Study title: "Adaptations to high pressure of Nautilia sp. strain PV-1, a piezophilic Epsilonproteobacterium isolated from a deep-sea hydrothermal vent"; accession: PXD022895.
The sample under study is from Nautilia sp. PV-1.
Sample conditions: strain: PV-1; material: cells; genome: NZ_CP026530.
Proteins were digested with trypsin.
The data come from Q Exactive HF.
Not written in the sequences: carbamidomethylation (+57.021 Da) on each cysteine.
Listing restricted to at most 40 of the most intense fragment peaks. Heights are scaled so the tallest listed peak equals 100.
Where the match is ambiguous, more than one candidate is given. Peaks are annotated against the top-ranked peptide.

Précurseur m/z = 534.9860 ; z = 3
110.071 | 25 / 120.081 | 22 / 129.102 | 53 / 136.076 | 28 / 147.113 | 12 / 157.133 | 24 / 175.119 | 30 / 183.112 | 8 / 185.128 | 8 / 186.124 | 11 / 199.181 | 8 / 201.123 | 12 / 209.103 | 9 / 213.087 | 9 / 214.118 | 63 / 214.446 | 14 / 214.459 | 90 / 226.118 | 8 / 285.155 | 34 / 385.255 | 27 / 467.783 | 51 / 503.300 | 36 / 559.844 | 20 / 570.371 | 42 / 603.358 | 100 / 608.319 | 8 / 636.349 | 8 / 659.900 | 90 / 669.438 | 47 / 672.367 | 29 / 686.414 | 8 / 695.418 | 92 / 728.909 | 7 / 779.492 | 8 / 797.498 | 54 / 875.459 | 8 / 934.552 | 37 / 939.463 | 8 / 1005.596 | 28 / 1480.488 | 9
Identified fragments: 603.358 is y11++, 695.418 is y13++, 659.900 is y12++, 214.118 is b3, 797.498 is y7, 467.783 is y8++, 669.438 is y6, 570.371 is y5, 934.552 is y8, 503.300 is y9++, 285.155 is b4, 175.119 is y1, 1005.596 is y9, 385.255 is y3, 110.071 is imm. H, 157.133 is internal AL-CO, 559.844 is y10++, 201.123 is internal LS, 186.124 is a3, 209.103 is internal AH, 686.414 is y13-H2O++, 185.128 is internal AL, 183.112 is internal LS-H2O
Leading candidate: GGVALSIAHQVGKPLR, high
PTMs: none | Chemical formula: C71H123N23O19 | Error: -0.2 ppm | Explained intensity: 72% | Bond coverage: 11 of 15 | Protein: Signal recognition particle protein (ffh, B9L6B6) | Residues: 250-265